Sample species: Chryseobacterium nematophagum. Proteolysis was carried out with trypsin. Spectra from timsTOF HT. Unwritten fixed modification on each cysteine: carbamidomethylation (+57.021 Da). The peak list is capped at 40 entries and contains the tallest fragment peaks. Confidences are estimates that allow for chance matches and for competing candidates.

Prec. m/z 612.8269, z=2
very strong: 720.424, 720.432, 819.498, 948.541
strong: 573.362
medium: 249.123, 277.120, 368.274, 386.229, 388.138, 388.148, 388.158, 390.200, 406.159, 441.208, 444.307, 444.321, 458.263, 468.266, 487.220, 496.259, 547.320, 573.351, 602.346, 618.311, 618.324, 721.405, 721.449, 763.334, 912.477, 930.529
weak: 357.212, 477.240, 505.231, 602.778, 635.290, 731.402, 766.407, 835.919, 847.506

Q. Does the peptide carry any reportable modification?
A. No modification to report.

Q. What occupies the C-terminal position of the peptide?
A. K, lysine.

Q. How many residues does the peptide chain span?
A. 10 amino acid residues.

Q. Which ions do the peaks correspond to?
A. [(444.32, "y4"), (573.36, "y5"), (720.43, "y6"), (819.50, "y7"), (948.54, "y8"), (277.12, "b2"), (406.16, "b3"), (505.23, "b4"), (930.53, "y8-H2O"), (388.15, "b3-H2O"), (487.22, "b4-H2O"), (763.33, "b6-H2O"), (249.12, "a2")]

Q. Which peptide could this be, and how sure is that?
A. {"EFEVFELLAK": "99%"}

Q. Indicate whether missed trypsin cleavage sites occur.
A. None present.

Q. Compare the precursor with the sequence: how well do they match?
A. The mass error is -3.7 ppm, as the calculated m/z is 612.8292.